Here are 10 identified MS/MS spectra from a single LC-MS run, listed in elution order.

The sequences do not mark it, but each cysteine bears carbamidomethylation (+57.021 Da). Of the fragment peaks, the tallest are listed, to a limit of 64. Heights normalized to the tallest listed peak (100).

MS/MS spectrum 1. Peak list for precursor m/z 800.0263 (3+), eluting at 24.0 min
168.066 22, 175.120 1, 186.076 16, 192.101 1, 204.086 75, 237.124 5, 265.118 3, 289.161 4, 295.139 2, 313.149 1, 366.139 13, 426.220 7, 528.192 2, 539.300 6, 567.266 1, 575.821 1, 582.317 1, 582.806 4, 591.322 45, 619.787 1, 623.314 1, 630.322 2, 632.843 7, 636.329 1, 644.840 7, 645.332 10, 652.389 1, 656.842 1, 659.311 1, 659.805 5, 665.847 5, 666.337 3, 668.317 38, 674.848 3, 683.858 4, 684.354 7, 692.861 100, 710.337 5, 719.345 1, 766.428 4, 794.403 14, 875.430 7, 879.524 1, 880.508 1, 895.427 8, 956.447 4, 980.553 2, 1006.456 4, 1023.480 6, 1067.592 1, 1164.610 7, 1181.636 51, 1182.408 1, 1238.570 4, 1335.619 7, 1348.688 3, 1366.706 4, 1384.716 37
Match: N[Glycan:HexNAc2Hex5]STLNIIHNR
Match probability: 0.90
Theoretical neutral mass: 2397.0541 Da; Matched intensity: 71%
Fragment annotation: 692.861: Y1++, 204.086: HexNAc oxonium, 1181.636: Y0, 591.322: Y0++, 1384.716: Y1, 168.066: HexNAc-2H2O oxonium, 186.076: HexNAc-H2O oxonium, 794.403: Y2++, 366.139: HexHexNAc oxonium, 875.430: Y3++, 426.220: y3, 539.300: y4, 766.428: y6, 956.447: Y4++, 289.161: y2, 980.553: y8, 528.192: Hex2HexNAc oxonium, 879.524: y7, 652.389: y5, 1067.592: y9, 175.120: y1

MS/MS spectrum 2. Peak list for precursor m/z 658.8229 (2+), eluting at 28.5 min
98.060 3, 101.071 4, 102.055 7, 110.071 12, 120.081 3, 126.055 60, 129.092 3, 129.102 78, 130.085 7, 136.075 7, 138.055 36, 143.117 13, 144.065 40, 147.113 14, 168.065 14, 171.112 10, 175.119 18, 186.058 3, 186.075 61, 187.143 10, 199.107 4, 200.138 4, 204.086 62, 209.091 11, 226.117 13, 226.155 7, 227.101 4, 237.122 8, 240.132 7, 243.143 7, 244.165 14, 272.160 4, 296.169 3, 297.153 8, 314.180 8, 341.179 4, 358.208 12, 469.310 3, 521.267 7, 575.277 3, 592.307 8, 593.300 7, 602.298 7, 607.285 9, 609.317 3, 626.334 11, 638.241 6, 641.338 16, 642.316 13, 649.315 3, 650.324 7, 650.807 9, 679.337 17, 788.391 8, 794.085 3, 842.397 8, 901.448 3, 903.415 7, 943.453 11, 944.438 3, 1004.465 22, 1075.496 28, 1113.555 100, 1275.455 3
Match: AVTYSAYNPK, carrying O-linked sugar of composition HexNAc1 (+203.079 Da) at an undetermined site
Match probability: 0.90
Fragment annotation: 1113.555: Y0, 129.102: y1-H2O, 204.086: HexNAc oxonium, 186.075: HexNAc-H2O oxonium, 144.065: HexNAc fragment oxonium, 138.055: HexNAc fragment oxonium, 679.337: y6, 147.113: y1, 244.165: y2, 168.065: HexNAc-2H2O oxonium, 143.117: a2, 358.208: y3, 943.453: y8, 171.112: b2, 842.397: y7, 592.307: y5, 521.267: y4, 130.085: y1-NH3, 136.075: imm(Y), 593.300: b6, 226.155: y2-H2O, 341.179: y3-NH3, 272.160: b3, 575.277: b6-H2O

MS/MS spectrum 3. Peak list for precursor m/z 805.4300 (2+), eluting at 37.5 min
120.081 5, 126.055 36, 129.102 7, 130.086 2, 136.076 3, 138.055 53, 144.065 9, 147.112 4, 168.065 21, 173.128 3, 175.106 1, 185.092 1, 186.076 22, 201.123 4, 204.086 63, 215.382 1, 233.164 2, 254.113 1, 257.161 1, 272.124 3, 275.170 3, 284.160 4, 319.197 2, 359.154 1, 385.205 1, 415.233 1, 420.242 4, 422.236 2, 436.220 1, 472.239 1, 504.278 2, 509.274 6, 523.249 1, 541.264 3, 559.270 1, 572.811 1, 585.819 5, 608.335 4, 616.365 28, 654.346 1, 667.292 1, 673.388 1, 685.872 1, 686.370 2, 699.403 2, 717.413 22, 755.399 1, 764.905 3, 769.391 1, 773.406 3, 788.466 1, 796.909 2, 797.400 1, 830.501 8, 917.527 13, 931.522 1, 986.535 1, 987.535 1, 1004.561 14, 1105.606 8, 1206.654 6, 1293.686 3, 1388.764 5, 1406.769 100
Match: ISTTSSITPVTTAK + O-linked sugar of composition HexNAc1 (+203.079 Da) (site open)
Match probability: 0.90
Fragment annotation: 1406.769: Y0, 204.086: HexNAc oxonium, 138.055: HexNAc fragment oxonium, 616.365: y6, 186.076: HexNAc-H2O oxonium, 717.413: y7, 168.065: HexNAc-2H2O oxonium, 1004.561: y10, 917.527: y9, 144.065: HexNAc fragment oxonium, 1105.606: y11, 830.501: y8, 129.102: y1-H2O, 1206.654: y12, 284.160: b3-H2O, 201.123: b2, 420.242: y4, 147.112: y1, 1293.686: y13, 173.128: a2, 773.406: b8-H2O, 130.086: y1-NH3, 319.197: y3, 699.403: y7-H2O, 559.270: b6-H2O, 987.535: b10, 385.205: b4-H2O, 472.239: b5-H2O

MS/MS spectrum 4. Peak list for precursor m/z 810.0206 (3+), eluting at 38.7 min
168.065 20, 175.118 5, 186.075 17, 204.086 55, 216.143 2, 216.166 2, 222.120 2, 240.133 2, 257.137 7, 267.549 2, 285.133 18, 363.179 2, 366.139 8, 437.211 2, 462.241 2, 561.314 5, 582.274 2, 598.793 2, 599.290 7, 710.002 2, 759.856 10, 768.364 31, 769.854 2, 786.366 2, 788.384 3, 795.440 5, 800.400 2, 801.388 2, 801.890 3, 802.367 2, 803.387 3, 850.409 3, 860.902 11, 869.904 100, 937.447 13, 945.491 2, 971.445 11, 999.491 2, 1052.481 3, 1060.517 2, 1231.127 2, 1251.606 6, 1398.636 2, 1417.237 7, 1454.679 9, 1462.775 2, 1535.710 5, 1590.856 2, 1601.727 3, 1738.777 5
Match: HFSN[Glycan:HexNAc2Hex3]ISSSDVVGMR
Match probability: 0.90
Theoretical neutral mass: 2427.0370 Da; Matched intensity: 71%
Fragment annotation: 869.904: Y1++, 204.086: HexNAc oxonium, 768.364: Y0++, 168.065: HexNAc-2H2O oxonium, 285.133: b2, 186.075: HexNAc-H2O oxonium, 971.445: Y2++, 366.139: HexHexNAc oxonium, 599.290: b5, 257.137: a2, 175.118: y1, 1535.710: Y0, 561.314: y5, 850.409: y8, 363.179: y3, 462.241: y4

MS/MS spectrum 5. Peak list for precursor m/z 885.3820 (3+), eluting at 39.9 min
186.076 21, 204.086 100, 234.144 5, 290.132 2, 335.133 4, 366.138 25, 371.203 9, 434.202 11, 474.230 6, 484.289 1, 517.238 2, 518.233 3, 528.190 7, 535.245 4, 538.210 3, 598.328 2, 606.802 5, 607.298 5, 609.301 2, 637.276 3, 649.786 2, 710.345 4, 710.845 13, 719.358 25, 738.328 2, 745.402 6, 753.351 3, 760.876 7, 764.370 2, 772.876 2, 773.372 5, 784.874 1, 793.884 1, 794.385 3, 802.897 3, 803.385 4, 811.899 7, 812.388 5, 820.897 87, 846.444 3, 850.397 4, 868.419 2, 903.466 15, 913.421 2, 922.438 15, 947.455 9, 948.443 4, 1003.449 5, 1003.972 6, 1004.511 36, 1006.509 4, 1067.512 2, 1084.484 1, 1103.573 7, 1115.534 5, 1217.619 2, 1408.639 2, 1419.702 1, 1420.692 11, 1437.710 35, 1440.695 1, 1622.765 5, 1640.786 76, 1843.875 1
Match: GYN[Glycan:HexNAc2Hex5]VTGTFNIHSK
Match probability: 0.90
Theoretical neutral mass: 2653.1277 Da; Matched intensity: 77%
Fragment annotation: 204.086: HexNAc oxonium, 820.897: Y1++, 1640.786: Y1, 1004.511: y9, 1437.710: Y0, 719.358: Y0++, 366.138: HexHexNAc oxonium, 186.076: HexNAc-H2O oxonium, 903.466: y8, 922.438: Y2++, 434.202: b4, 371.203: y3, 1103.573: y10, 528.190: Hex2HexNAc oxonium, 745.402: y6, 234.144: y2, 335.133: b3, 535.245: b5, 846.444: y7, 598.328: y5, 1067.512: b10, 1217.619: y11, 517.238: b5-H2O, 1843.875: Y2, 1084.484: Y4++, 484.289: y4

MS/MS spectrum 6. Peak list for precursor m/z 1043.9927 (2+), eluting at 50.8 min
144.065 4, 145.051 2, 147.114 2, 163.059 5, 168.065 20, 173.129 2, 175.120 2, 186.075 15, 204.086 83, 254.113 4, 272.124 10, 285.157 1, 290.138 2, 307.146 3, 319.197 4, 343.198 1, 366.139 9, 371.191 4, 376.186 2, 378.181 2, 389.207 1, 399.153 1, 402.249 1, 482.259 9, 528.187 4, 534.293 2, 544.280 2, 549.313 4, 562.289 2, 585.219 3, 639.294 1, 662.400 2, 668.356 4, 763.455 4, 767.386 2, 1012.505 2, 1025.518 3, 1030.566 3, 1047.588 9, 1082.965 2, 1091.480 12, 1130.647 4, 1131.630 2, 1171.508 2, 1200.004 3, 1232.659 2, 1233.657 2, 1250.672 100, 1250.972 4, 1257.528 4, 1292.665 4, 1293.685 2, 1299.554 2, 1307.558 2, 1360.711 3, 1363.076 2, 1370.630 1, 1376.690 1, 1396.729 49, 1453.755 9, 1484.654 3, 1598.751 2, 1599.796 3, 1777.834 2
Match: AN[Glycan:HexNAc2Hex3Fuc1]VTIFAGVR at M+1
Match probability: 0.90
Theoretical neutral mass: 2084.9624 Da; Matched intensity: 71%
Fragment annotation: 1250.672: Y1, 204.086: HexNAc oxonium, 1396.729: Y1+Fuc, 168.065: HexNAc-2H2O oxonium, 186.075: HexNAc-H2O oxonium, 482.259: b5-NH3, 366.139: HexHexNAc oxonium, 1047.588: Y0, 1453.755: Y2, 549.313: y5, 528.187: Hex2HexNAc oxonium, 763.455: y7, 144.065: HexNAc fragment oxonium, 1599.796: Y2+Fuc, 662.400: y6, 175.120: y1, 285.157: b3, 402.249: y4

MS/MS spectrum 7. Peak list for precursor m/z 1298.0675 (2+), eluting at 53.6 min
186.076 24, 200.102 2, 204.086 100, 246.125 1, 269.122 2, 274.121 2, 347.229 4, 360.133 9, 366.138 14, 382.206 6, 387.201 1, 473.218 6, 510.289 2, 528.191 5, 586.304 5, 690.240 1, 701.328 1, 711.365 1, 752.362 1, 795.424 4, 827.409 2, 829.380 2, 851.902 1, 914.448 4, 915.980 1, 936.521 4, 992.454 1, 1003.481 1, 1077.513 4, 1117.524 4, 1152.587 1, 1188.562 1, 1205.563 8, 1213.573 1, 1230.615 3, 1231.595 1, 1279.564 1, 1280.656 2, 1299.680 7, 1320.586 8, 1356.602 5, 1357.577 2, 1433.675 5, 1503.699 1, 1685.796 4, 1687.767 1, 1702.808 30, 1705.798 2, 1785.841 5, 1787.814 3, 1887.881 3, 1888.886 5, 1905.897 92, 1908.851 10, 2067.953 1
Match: AQCIIDQYSN[Glycan:HexNAc2Hex3]YTVK
Match probability: 0.90
Theoretical neutral mass: 2594.1204 Da; Matched intensity: 76%
Fragment annotation: 204.086: HexNAc oxonium, 1905.897: Y1, 1702.808: Y0, 186.076: HexNAc-H2O oxonium, 366.138: HexHexNAc oxonium, 360.133: b3, 473.218: b4, 528.191: Hex2HexNAc oxonium, 1356.602: b11, 586.304: b5, 1117.524: y9, 347.229: y3, 1230.615: y10, 510.289: y4, 274.121: int(CI), 200.102: b2, 829.380: b7, 246.125: int(CI-CO), 851.902: Y0++, 1503.699: y12, 752.362: y12++, 1213.573: y10-NH3, 711.365: y6, 701.328: b6, 992.454: b8

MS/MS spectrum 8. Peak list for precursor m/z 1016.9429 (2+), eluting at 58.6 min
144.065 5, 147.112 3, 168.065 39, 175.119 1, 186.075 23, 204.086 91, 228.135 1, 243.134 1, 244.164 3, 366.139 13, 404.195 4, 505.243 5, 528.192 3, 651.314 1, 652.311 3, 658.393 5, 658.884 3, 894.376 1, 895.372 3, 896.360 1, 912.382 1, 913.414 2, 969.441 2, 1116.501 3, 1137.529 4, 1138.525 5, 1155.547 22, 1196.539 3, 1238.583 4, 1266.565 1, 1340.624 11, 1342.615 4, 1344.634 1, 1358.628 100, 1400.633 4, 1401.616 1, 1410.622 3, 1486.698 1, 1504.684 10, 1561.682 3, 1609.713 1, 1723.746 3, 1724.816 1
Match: ELFN[Glycan:HexNAc2Hex2Fuc1]FTCPK at M+1
Match probability: 0.90
Theoretical neutral mass: 2030.8653 Da; Matched intensity: 84%
Fragment annotation: 1358.628: Y1, 204.086: HexNAc oxonium, 168.065: HexNAc-2H2O oxonium, 186.075: HexNAc-H2O oxonium, 1155.547: Y0, 366.139: HexHexNAc oxonium, 1504.684: Y1+Fuc, 144.065: HexNAc fragment oxonium, 505.243: y4, 404.195: y3, 652.311: y5, 895.372: b7-NH3, 1723.746: Y3, 244.164: y2, 147.112: y1, 528.192: Hex2HexNAc oxonium, 913.414: y7, 894.376: b7-H2O, 243.134: b2, 912.382: b7, 651.314: b5

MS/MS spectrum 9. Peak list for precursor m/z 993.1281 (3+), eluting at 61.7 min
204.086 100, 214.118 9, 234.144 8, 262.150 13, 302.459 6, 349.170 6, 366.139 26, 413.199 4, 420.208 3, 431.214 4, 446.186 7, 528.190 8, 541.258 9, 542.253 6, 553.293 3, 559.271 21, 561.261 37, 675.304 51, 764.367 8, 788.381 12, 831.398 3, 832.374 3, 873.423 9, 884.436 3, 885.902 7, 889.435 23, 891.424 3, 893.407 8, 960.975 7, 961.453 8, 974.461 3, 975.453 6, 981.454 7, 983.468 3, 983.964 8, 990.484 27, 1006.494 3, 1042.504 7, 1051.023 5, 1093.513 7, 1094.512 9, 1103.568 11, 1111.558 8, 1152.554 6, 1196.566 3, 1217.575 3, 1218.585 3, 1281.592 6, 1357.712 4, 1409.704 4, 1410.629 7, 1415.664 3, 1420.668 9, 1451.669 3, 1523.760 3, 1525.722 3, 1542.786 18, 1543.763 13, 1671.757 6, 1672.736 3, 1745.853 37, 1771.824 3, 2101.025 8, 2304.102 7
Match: ITDTQPDLNLTTINPSDSR with an N-glycan of about 876 Da, composition not settled
Match probability: 0.90
Fragment annotation: 204.086: HexNAc oxonium, 675.304: y6, 561.261: y5, 990.484: y9, 366.139: HexHexNAc oxonium, 889.435: y8, 559.271: b5, 1542.786: y14, 262.150: y2, 788.381: y7, 1103.568: y10, 541.258: b5-H2O, 528.190: Hex2HexNAc oxonium, 2101.025: Y0, 1111.558: b10, 446.186: int(TDTQ), 2304.102: Y1, 981.454: b9-NH3, 1152.554: Y1++, 1051.023: Y0++, 413.199: b4-H2O, 1409.704: b13-NH3, 431.214: b4, 884.436: b8, 1523.760: b14-NH3, 553.293: int(PDLNL)

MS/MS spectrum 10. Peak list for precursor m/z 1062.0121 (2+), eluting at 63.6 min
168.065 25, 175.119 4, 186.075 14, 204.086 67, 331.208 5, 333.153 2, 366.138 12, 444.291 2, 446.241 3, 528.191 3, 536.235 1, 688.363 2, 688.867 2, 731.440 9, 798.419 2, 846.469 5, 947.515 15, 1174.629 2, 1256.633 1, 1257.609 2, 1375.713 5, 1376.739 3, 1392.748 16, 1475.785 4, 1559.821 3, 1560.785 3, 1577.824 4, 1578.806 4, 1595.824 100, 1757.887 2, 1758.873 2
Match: FAN[Glycan:HexNAc2Hex2]ITDSSIIGVR
Match probability: 0.90
Theoretical neutral mass: 2122.0053 Da; Matched intensity: 88%
Fragment annotation: 1595.824: Y1, 204.086: HexNAc oxonium, 168.065: HexNAc-2H2O oxonium, 1392.748: Y0, 947.515: y9, 186.075: HexNAc-H2O oxonium, 366.138: HexHexNAc oxonium, 731.440: y7, 846.469: y8, 331.208: y3, 175.119: y1, 528.191: Hex2HexNAc oxonium, 446.241: b4, 444.291: y4, 1174.629: y11, 333.153: b3, 798.419: Y1++

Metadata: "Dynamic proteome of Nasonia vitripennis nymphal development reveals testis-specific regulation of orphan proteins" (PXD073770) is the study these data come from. Material from Nasonia vitripennis was analysed. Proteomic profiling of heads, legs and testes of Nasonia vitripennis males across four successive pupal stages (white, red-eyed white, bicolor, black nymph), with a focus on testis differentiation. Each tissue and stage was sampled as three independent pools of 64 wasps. Proteins were subjected to digestion with trypsin. Tandem mass spectra were obtained on Q Exactive HF.